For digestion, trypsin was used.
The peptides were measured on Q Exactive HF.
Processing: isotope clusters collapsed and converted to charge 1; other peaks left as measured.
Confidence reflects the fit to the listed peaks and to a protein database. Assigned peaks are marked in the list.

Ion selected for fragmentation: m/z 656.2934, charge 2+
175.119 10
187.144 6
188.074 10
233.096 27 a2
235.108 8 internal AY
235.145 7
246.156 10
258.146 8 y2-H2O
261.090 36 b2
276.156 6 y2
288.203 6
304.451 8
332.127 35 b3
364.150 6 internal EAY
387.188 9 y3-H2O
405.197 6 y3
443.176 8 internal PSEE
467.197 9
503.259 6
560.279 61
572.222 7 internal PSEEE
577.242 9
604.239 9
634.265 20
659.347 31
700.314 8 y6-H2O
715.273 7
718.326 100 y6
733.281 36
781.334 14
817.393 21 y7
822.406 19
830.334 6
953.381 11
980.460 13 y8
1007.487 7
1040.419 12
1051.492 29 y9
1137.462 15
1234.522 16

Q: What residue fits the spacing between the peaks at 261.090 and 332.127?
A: The residue matching the gap of 71.037 is alanine (A), residue mass 71.037.

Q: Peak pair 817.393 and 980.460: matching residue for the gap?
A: The observed gap, 163.067, agrees with the residue mass of tyrosine (Y), 163.063.

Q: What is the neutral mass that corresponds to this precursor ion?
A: M = (m/z − 1.00728) × 2 = 1310.572 Da.

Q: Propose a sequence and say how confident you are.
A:
* MEAYVPSEEEK [0.99]